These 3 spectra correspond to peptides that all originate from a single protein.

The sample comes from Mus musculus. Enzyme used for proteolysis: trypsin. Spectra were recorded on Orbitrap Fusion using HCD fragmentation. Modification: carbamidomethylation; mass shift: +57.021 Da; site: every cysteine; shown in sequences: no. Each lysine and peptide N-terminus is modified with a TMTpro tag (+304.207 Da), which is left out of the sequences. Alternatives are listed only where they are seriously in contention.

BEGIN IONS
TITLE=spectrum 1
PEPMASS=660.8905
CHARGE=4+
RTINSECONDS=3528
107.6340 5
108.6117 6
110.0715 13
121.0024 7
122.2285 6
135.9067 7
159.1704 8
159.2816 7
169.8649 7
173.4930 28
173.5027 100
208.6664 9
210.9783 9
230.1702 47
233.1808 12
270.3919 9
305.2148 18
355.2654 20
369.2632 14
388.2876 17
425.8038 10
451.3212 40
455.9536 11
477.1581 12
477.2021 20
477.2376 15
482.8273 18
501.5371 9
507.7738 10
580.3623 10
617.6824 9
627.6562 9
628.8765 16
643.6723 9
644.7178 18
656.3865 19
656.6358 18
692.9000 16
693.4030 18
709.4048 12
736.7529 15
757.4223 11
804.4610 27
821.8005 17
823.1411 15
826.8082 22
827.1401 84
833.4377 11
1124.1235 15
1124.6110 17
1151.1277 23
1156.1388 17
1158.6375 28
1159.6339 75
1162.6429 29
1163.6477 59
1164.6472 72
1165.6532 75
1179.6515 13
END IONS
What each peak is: y1 +K = 451.3212, y2 +E = 580.3623, y3 +E = 709.4048, y6++ +ENK = 692.9000, y7++ +E = 757.4223, b1++ +K = 369.2632, b2++ +L = 425.8038, b3++ +N = 482.8273, b5++ +YE = 628.8765, b6++ +E = 693.4030, b8+++ +NK = 644.7178, p-H2O++++ = 656.3865, p-NH3++++ = 656.6358, whole tag = 305.2148
ID: KLNYEENKEEK (99%)

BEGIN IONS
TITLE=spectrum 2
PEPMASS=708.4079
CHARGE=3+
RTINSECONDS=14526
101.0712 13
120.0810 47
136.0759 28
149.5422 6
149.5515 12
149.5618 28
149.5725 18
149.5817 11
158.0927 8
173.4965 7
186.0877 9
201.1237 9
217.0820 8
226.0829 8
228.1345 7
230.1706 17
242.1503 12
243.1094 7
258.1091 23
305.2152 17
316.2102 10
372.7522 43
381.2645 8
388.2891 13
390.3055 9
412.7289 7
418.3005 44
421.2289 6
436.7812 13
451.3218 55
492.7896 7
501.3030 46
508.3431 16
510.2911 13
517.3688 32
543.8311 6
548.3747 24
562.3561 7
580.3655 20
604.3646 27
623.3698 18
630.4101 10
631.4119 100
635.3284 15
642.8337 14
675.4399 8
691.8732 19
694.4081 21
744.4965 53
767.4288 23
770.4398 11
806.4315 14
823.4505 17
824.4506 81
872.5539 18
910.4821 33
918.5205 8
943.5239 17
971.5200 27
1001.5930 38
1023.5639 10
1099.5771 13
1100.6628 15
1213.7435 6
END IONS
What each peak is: y1 +K = 451.3218, y2 +E = 580.3655, y3 +N = 694.4081, y4 +E = 823.4505, y5 +S = 910.4821, y6 +L = 1023.5639, b1 +I = 418.3005, b2 +V = 517.3688, b3 +N = 631.4119, b4 +L = 744.4965, b5 +Q = 872.5539, b6 +E = 1001.5930, b7 +V = 1100.6628, b8 +L = 1213.7435, y2-H2O = 562.3561, y4-NH3 = 806.4315, a1 = 390.3055, immonium Q = 101.0712, whole tag = 305.2152
ID: IVNLQEVLSENEK (90%)

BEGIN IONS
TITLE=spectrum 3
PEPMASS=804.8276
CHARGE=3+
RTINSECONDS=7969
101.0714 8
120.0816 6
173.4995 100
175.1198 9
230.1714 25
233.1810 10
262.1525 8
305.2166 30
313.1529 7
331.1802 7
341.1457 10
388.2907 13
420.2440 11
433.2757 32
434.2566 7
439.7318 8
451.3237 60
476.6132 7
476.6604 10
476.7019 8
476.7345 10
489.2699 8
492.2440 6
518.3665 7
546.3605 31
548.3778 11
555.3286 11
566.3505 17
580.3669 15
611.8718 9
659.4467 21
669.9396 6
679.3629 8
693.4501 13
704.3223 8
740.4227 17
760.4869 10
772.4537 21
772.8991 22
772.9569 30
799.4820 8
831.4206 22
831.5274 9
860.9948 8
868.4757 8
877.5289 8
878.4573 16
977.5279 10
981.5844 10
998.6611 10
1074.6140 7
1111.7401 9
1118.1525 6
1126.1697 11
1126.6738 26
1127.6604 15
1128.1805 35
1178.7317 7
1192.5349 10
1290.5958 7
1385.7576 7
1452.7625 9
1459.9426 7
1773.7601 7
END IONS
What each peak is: y1 +K = 451.3237, y2 +D = 566.3505, y3 +K = 998.6611, y4 +I = 1111.7401, y6++ +NI = 669.9396, y10++ = 877.5289, b1 +Q = 433.2757, b2 +I = 546.3605, b3 +I = 659.4467, b4 +T = 760.4869, b5 +A = 831.5274, b7 +QD = 1074.6140, b12++ = 981.5844, a2 = 518.3665, immonium Q = 101.0714, whole tag = 305.2166
ID: QIITAQDNIIKDK (99%)

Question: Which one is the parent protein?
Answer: Structural maintenance of chromosomes protein 2 (Smc2, Q8CG48).

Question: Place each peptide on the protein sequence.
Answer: IVNLQEVLSENEK (260-272), KLNYEENKEEK (467-477), QIITAQDNIIKDK (880-892).

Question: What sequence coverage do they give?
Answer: Residues covered: 37; residues in the protein: 1191; coverage: 3%.